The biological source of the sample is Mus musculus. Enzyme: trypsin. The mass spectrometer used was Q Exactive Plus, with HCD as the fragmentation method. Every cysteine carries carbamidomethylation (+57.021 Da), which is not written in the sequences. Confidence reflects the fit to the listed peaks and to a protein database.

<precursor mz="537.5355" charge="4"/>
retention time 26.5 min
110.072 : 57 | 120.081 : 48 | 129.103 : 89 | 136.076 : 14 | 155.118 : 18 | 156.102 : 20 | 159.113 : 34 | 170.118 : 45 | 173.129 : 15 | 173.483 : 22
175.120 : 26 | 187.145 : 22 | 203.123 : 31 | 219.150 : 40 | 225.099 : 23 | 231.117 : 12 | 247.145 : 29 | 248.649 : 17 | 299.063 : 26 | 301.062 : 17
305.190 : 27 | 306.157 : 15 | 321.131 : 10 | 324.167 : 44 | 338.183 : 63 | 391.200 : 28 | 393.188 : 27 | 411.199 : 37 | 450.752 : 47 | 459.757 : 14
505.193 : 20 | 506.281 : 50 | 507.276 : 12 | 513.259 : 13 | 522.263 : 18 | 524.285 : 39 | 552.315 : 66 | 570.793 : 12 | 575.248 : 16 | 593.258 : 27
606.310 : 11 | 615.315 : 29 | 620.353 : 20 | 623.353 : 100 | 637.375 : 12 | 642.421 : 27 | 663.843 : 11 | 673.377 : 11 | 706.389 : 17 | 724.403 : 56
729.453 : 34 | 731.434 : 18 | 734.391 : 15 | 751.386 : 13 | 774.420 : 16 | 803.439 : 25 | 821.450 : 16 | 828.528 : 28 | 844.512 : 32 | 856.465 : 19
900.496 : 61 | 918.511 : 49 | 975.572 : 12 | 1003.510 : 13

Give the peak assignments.
110.072 = immonium H | 120.081 = immonium F | 136.076 = immonium Y | 159.113 = a2 | 175.120 = y1 | 225.099 = int(HS) | 306.157 = b3-18 | 324.167 = b3 | 338.183 = y2 | 391.200 = int(DFK) | 393.188 = b4-18 | 411.199 = b4 | 450.752 = y7-18^2 | 459.757 = y7^2 | 506.281 = b5-18 | 524.285 = b5 | 552.315 = y3 | 606.310 = b11-18^2 | 615.315 = b11^2 | 623.353 = y4 | 637.375 = b6 | 663.843 = b12^2 | 706.389 = b7-18 | 724.403 = b7 | 803.439 = y6-18 | 821.450 = y6 | 900.496 = y7-18 | 918.511 = y7

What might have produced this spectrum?
SVHSLISDFKDPPTAK(hib)YR
Confidence: 90%